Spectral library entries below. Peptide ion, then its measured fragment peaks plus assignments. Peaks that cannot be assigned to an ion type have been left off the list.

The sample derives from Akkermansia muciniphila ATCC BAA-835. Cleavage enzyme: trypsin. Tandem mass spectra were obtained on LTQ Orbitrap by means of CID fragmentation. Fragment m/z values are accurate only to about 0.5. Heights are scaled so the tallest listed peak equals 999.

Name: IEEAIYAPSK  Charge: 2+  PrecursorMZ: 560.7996
- [243.27 558] = b2
- [344.12 499] = a3
- [719.30 999] = b6
- [749.32 183] = y7
- [878.29 766] = y8
Chance of being right: 0.95

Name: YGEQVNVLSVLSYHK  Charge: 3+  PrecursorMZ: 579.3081
- [220.82 223] = b2
- [324.18 65] = y5²⁺
- [396.07 104] = b7²⁺
- [443.23 59] = b8-H2O²⁺
- [534.22 109] = y4
- [629.77 97] = y11²⁺
- [645.35 100] = b12²⁺
- [647.29 79] = y5
- [694.19 247] = y12²⁺
- [729.32 67] = y6-NH3
- [746.33 138] = y6
- [758.67 473] = y13²⁺
- [787.01 999] = y14²⁺
- [833.13 165] = y7
- [946.23 65] = y8
Chance of being right: 0.99